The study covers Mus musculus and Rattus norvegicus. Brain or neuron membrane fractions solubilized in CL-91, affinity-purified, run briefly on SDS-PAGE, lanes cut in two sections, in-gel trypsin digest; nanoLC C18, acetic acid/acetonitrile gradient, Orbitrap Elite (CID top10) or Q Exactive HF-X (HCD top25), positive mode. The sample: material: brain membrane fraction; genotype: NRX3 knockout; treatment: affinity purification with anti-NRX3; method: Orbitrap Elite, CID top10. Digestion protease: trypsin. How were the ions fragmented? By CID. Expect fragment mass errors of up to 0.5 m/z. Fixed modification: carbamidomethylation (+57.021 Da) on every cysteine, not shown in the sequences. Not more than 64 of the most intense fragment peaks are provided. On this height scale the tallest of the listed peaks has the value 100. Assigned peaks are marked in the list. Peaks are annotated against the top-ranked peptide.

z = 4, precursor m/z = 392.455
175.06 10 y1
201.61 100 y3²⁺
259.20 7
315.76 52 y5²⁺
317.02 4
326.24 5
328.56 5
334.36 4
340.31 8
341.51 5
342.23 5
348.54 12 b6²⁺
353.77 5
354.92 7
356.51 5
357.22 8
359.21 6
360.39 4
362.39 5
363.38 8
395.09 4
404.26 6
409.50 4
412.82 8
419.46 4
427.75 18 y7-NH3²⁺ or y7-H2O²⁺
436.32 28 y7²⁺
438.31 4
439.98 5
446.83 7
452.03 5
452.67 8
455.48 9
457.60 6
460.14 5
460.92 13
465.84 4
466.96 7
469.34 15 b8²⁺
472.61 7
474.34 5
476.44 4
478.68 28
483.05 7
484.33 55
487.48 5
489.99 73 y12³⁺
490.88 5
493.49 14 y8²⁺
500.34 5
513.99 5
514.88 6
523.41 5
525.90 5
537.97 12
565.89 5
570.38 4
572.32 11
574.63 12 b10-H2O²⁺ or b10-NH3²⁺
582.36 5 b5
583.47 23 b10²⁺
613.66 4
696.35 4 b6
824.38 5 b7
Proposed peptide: VSHEENQLLDARR [secure]
Modifications: none; Formula: C64H107N23O23; Theoretical neutral mass: 1565.7910 Da; Explained intensity: 50%; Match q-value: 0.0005; Neutral mass: 1565.791 Da